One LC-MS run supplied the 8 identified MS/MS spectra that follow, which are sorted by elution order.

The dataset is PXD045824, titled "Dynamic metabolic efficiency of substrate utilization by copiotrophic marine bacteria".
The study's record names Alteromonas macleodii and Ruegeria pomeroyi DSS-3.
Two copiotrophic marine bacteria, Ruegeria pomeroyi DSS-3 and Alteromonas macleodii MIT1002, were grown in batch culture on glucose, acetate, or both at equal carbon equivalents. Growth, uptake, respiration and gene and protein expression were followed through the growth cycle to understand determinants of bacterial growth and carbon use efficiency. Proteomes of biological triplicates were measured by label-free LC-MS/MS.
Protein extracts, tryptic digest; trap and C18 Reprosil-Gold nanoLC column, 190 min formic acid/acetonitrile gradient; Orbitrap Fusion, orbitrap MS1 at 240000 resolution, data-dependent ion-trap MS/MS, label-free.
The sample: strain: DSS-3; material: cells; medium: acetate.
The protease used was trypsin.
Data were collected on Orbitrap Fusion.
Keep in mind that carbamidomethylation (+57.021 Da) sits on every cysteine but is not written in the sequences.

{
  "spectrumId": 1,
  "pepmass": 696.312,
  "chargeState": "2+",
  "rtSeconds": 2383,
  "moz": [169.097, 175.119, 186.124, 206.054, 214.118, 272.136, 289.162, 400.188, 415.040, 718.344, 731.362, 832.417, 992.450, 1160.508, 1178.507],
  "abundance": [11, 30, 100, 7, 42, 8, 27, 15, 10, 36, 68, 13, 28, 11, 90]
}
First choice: NVGECTPAETSAR
Certainty: 90%
PTMs: only the fixed ones | Formula: C54H90N18O23S | Monoisotopic mass: 1390.6147 Da | Explained intensity: 82% | Backbone bonds with an ion: 5 of 12 | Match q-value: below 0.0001 | Source protein: Sugar ABC transporter, ATP-binding protein (SPO0651, Q5LVP9)
Ions assigned: [(169.097, "internal PA"), (175.119, "y1"), (186.124, "a2"), (214.118, "b2"), (400.188, "b4"), (731.362, "y7"), (832.417, "y8"), (992.450, "y9"), (1160.508, "y11-H2O"), (1178.507, "y11")]

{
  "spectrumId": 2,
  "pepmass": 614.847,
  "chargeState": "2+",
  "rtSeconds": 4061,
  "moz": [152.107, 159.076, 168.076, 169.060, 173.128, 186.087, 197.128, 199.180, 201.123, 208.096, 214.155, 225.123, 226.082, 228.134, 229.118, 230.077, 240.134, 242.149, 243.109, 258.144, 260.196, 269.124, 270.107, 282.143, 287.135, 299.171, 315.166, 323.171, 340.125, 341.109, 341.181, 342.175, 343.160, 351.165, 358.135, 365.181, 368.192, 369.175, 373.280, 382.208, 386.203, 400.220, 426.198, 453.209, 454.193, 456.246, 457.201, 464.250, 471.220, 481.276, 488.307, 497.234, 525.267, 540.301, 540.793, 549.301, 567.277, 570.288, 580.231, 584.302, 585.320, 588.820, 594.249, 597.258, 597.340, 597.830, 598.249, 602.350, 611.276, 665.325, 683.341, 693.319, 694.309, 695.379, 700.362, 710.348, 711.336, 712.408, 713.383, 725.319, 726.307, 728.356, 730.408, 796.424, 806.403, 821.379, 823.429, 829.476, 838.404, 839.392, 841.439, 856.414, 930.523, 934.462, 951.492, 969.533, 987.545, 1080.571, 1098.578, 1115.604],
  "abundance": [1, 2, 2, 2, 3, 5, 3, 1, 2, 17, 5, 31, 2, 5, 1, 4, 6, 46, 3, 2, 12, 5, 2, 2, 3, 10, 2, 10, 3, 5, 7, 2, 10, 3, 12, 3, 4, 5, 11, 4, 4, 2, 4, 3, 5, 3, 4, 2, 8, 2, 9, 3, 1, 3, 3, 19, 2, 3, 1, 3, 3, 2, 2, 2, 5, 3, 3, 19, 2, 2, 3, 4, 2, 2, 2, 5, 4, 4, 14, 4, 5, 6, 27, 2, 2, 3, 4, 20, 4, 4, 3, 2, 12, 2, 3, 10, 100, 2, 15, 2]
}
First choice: LQGTVQNDLIK
Certainty: 99%
PTMs: none | Formula: C53H93N15O18 | Monoisotopic mass: 1227.6823 Da | Explained intensity: 72% | Backbone bonds with an ion: 9 of 10 | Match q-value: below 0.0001 | Source protein: Methylmalonyl-CoA mutase (SPO0368, Q5LXF8)
Ions assigned: [(159.076, "internal GT"), (173.128, "internal TV-CO"), (186.087, "internal QG"), (201.123, "internal TV"), (214.155, "a2"), (225.123, "b2-NH3"), (228.134, "internal VQ"), (229.118, "internal DL"), (230.077, "internal ND"), (240.134, "internal GTV-H2O"), (242.149, "b2"), (243.109, "internal QN"), (258.144, "internal GTV"), (260.196, "y2"), (269.124, "internal QGT-H2O"), (282.143, "b3-NH3"), (287.135, "internal QGT"), (299.171, "b3"), (342.175, "internal VQN"), (343.160, "internal NDL"), (358.135, "internal QND"), (373.280, "y3"), (382.208, "b4-H2O"), (386.203, "internal QGTV"), (400.220, "b4"), (456.246, "internal NDLI"), (457.201, "internal VQND"), (471.220, "internal QNDL"), (481.276, "b5-H2O"), (488.307, "y4"), (549.301, "y10-H2O^2+"), (585.320, "y5-NH3"), (602.350, "y5"), (713.383, "y6-NH3"), (730.408, "y6"), (829.476, "y7"), (838.404, "b8-H2O"), (839.392, "b8-NH3"), (856.414, "b8"), (930.523, "y8"), (951.492, "b9-H2O"), (969.533, "y9-H2O"), (987.545, "y9"), (1098.578, "y10-NH3"), (1115.604, "y10")]

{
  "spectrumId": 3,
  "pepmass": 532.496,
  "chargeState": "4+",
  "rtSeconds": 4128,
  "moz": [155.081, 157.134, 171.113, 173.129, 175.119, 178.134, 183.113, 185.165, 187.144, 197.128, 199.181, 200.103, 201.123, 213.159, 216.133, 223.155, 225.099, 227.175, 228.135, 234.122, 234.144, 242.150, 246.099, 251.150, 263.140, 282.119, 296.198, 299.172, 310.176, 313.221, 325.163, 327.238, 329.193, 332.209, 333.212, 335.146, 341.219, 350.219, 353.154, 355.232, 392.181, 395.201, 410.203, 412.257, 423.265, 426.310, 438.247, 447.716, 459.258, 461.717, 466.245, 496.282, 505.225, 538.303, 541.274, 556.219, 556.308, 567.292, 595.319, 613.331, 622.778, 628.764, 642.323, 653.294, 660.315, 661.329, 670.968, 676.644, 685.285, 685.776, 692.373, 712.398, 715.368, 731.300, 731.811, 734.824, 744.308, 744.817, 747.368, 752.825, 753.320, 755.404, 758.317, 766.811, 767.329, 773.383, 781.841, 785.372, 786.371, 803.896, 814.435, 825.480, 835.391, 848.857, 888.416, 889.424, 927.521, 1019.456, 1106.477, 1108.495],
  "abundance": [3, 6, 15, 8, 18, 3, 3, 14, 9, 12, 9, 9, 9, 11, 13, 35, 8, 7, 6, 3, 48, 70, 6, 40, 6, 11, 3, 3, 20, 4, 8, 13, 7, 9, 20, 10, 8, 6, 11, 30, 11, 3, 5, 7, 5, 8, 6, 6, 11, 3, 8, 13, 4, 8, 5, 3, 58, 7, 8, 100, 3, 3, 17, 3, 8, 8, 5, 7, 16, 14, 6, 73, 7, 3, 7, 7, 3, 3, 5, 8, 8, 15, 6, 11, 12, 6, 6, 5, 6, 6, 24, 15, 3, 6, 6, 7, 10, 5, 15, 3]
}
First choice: VAGSHLTSMHSMDNYYVSK
Certainty: 99%
PTMs: none | Formula: C91H139N25O30S2 | Monoisotopic mass: 2125.9561 Da | Explained intensity: 16% | Backbone bonds with an ion: 13 of 18 | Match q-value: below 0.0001 | Source protein: Cytosine deaminase, putative (SPO2806, Q5LPP2)
Ions assigned: [(171.113, "b2"), (216.133, "y2-H2O"), (228.135, "b3"), (234.144, "y2"), (333.212, "y3"), (496.282, "y4"), (642.323, "y5-NH3"), (676.644, "y18^3+"), (731.300, "y12^2+"), (734.824, "b14^2+"), (773.383, "y6"), (781.841, "y13^2+"), (888.416, "y7"), (1019.456, "y8"), (1106.477, "y9")]

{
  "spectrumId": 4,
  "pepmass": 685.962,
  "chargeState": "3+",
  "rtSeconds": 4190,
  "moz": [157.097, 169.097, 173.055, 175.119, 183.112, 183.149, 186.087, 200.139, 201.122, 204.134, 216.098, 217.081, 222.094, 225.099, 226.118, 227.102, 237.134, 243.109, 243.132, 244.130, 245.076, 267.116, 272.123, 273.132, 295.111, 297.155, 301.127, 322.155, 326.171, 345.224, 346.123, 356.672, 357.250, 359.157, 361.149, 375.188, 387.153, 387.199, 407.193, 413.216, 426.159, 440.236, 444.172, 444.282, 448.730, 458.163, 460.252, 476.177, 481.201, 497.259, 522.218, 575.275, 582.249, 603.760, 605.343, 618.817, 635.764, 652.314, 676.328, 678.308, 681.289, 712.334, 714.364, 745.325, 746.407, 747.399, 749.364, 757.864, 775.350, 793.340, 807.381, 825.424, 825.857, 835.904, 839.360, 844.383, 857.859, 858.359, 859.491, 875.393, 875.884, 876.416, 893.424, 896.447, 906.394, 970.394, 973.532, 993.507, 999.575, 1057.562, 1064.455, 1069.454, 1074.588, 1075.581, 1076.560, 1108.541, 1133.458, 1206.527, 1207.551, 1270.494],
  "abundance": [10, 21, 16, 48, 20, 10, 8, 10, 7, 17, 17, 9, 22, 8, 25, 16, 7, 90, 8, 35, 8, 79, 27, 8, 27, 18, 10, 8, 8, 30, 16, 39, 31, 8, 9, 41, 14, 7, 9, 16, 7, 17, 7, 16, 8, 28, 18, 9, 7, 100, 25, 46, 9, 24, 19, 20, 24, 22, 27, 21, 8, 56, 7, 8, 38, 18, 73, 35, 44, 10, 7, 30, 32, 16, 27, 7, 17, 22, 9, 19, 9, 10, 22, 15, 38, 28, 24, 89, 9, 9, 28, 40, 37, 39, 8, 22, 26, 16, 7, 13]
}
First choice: GGQVTDEVHYMSATEEM(+15.99)R
Certainty: 99%
PTMs: oxidation on M17 | Formula: C83H130N24O33S2 | Monoisotopic mass: 2054.8674 Da | Explained intensity: 21% | Backbone bonds with an ion: 9 of 17 | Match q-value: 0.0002 | Source protein: DNA-directed RNA polymerase subunit beta (rpoB, Q5LMQ5)
Ions assigned: [(175.119, "y1"), (225.099, "b3-H2O"), (243.109, "b3"), (322.155, "y2"), (387.199, "y3-CH4SO"), (603.760, "y10-CH4SO^2+"), (635.764, "y10^2+"), (681.289, "y5"), (825.857, "y14-CH4SO^2+"), (839.360, "y7"), (857.859, "y14^2+"), (858.359, "y14^2+ 13C"), (906.394, "b9-NH3"), (970.394, "y8"), (1069.454, "b10-NH3"), (1133.458, "y9"), (1206.527, "y10-CH4SO")]
Apparently also in the isolation window: MYTNINSTSPLK/2 at m/z 684.84, with b2 295.111, y3 357.250, y4 444.282, y7 746.407, y8 859.491, y9 973.532

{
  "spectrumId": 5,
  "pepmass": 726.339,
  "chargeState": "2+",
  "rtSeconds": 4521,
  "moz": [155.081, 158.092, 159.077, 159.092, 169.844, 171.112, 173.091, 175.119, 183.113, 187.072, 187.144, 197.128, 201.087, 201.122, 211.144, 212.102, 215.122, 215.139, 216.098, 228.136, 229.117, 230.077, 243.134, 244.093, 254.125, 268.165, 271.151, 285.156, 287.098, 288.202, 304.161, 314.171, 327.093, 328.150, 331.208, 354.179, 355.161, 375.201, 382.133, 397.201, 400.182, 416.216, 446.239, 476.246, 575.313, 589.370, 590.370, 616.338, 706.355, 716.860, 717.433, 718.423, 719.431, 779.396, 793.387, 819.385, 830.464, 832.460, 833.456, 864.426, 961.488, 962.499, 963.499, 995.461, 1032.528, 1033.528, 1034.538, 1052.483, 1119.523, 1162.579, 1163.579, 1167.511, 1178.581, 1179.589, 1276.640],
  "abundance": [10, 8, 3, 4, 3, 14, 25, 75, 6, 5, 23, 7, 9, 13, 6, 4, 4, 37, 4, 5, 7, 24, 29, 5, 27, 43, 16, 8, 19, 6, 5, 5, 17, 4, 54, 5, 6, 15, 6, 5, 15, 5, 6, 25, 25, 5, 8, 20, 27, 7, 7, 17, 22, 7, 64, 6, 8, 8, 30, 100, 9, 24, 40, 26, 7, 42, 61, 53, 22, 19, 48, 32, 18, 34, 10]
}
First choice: LGNDGMASMVTAER
Certainty: 90%
PTMs: none | Formula: C57H98N18O22S2 | Monoisotopic mass: 1450.6544 Da | Explained intensity: 36% | Backbone bonds with an ion: 12 of 13 | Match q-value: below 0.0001 | Source protein: Peptidase, M48 family (SPO2590, Q5LQA3)
Ions assigned: [(158.092, "y1-NH3"), (171.112, "b2"), (175.119, "y1"), (285.156, "b3"), (287.098, "internal GND"), (304.161, "y2"), (375.201, "y3"), (397.201, "y7^2+"), (400.182, "b4"), (476.246, "y4"), (575.313, "y5"), (706.355, "y6"), (793.387, "y7"), (864.426, "y8"), (995.461, "y9"), (1052.483, "y10"), (1167.511, "y11")]

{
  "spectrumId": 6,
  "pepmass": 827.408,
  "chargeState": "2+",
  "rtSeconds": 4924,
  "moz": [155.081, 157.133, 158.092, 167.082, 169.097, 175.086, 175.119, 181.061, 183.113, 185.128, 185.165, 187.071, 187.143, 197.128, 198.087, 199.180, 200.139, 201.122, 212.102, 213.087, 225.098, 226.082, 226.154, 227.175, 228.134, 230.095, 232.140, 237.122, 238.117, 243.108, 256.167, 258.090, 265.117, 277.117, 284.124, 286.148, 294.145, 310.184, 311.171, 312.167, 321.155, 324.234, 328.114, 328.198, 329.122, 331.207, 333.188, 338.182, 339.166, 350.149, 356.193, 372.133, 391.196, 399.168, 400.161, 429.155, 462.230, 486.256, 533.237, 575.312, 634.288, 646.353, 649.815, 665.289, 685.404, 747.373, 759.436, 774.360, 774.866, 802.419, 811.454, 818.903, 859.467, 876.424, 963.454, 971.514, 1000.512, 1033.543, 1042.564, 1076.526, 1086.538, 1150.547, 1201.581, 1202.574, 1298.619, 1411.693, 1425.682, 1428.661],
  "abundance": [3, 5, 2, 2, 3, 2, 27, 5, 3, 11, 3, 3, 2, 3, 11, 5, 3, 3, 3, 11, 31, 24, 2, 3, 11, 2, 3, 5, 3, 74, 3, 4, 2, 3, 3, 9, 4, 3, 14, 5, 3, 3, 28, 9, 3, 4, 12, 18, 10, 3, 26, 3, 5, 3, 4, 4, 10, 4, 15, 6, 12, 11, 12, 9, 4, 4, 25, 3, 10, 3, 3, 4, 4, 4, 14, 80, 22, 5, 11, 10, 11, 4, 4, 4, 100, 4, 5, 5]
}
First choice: QNIPDDPDLAIETGR
Certainty: 99%
PTMs: none | Formula: C69H112N20O27 | Monoisotopic mass: 1652.8006 Da | Explained intensity: 65% | Backbone bonds with an ion: 12 of 14 | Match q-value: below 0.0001 | Source protein: Peptidase M15A C-terminal domain-containing protein (SPO1288, Q5LTX2)
Ions assigned: [(157.133, "internal LA-CO"), (158.092, "y1-NH3"), (175.119, "y1"), (185.128, "internal LA"), (213.087, "internal PD"), (225.098, "b2-H2O"), (226.082, "b2-NH3"), (232.140, "y2"), (243.108, "b2"), (328.114, "internal PDD"), (328.198, "a3"), (333.188, "y3"), (338.182, "b3-H2O"), (339.166, "b3-NH3"), (356.193, "b3"), (462.230, "y4"), (486.256, "y9^2+"), (575.312, "y5"), (646.353, "y6"), (649.815, "y12^2+"), (665.289, "b6-H2O"), (759.436, "y7"), (818.903, "precursor-NH3^2+"), (971.514, "y9"), (1086.538, "y10"), (1201.581, "y11"), (1298.619, "y12"), (1411.693, "y13")]
Apparently also in the isolation window: VQYWLSQGAQTTDR/2 at m/z 826.90, with b2 228.134, b3 391.196, y9 963.454, y10 1076.526, y12 1425.682

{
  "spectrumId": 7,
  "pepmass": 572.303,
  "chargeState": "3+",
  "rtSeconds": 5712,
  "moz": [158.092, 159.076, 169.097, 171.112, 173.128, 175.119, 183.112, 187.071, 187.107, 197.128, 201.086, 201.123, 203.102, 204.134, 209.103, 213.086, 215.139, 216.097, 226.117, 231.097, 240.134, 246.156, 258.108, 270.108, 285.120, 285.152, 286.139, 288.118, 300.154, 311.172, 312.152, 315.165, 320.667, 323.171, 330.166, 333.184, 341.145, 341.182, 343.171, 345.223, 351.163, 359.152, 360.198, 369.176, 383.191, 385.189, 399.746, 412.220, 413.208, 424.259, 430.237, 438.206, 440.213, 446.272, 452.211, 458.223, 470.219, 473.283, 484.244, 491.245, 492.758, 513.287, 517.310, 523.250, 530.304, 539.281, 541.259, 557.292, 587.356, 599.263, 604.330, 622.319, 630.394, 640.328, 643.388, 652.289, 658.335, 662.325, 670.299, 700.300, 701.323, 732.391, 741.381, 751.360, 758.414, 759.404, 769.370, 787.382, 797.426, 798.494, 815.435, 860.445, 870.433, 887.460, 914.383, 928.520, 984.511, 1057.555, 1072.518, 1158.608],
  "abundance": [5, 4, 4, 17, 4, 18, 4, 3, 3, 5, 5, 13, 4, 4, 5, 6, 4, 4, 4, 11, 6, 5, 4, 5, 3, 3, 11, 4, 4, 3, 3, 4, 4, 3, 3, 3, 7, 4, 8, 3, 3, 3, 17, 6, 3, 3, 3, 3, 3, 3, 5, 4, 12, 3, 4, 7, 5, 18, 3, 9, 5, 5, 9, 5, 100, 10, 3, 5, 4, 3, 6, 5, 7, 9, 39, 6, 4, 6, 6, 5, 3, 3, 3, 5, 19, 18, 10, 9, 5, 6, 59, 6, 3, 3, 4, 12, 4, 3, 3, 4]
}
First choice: VAEGTVTEIGDLGLNAR
Certainty: 99%
PTMs: none | Formula: C72H123N21O27 | Monoisotopic mass: 1713.8897 Da | Explained intensity: 65% | Backbone bonds with an ion: 14 of 16 | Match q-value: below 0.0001 | Source protein: Glycine betaine/proline ABC transporter, periplasmic substrate-binding protein (SPO1131, Q5LUC3)
Ions assigned: [(158.092, "y1-NH3"), (159.076, "internal GT"), (171.112, "b2"), (173.128, "internal TV-CO"), (175.119, "y1"), (183.112, "internal TV-H2O"), (187.071, "internal EG"), (201.086, "internal AE"), (201.123, "internal TV"), (203.102, "internal TE-CO"), (213.086, "internal TE-H2O"), (231.097, "internal TE"), (246.156, "y2"), (258.108, "internal AEG"), (270.108, "internal EGT-H2O"), (285.152, "internal GLN"), (286.139, "internal IGD"), (288.118, "internal EGT"), (300.154, "b3"), (312.152, "internal VTE-H2O"), (330.166, "internal VTE"), (343.171, "y3-NH3"), (360.198, "y3"), (440.213, "b5-H2O"), (458.223, "b5"), (473.283, "y4"), (530.304, "y5"), (539.281, "b6-H2O"), (557.292, "b6"), (640.328, "b7-H2O"), (643.388, "y6"), (658.335, "b7"), (741.381, "y7-NH3"), (758.414, "y7"), (769.370, "b8-H2O"), (787.382, "b8"), (797.426, "y8-H2O"), (815.435, "y8"), (928.520, "y9"), (1057.555, "y10"), (1072.518, "b11"), (1158.608, "y11")]
Apparently also in the isolation window: HATQFDVDPALALASR/3 at m/z 571.30, with b2 209.103, b4 438.206, y4 446.272, y5 517.310, y6 630.394, b6 700.300

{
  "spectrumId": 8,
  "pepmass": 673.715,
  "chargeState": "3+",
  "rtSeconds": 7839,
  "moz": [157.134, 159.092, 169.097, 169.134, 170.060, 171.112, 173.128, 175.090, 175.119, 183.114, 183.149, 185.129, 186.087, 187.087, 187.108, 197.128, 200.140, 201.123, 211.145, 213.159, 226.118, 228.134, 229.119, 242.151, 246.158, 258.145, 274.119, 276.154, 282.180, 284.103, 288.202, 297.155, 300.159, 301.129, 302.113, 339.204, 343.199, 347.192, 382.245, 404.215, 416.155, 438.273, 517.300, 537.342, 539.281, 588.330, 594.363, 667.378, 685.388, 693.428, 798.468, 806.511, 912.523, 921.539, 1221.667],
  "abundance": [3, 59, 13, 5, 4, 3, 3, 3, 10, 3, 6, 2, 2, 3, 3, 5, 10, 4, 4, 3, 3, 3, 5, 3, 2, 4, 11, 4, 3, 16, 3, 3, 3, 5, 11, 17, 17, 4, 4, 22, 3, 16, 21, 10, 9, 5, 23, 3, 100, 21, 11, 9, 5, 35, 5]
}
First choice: VPIQVGVIDWNLPALGAEK
Certainty: 99%
PTMs: none | Formula: C94H151N23O26 | Monoisotopic mass: 2018.1201 Da | Explained intensity: 88% | Backbone bonds with an ion: 15 of 18 | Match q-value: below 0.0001 | Source protein: DNA-binding response regulator, LuxR family (SPO1566, Q5LT48)
Ions assigned: [(157.134, "internal AL-CO"), (159.092, "Imm-W"), (169.097, "internal PA"), (169.134, "a2"), (171.112, "internal LG"), (183.149, "internal PI-CO"), (185.129, "internal AL"), (197.128, "b2"), (200.140, "internal QV-CO"), (201.123, "internal ID-CO"), (211.145, "internal PI"), (213.159, "internal VI"), (228.134, "internal QV"), (229.119, "internal ID"), (242.151, "internal IQ"), (258.145, "y2-H2O"), (274.119, "internal DW-CO"), (276.154, "y2"), (282.180, "internal LPA"), (301.129, "internal WN"), (302.113, "internal DW"), (339.204, "internal PIQ"), (343.199, "y7^2+"), (347.192, "y3"), (404.215, "y4"), (416.155, "internal DWN"), (438.273, "b4"), (517.300, "y5"), (537.342, "b5"), (539.281, "internal PALGAE"), (588.330, "y6"), (594.363, "b6"), (667.378, "y7-H2O"), (685.388, "y7"), (693.428, "b7"), (798.468, "y8"), (806.511, "b8"), (912.523, "y9"), (921.539, "b9"), (1221.667, "b11")]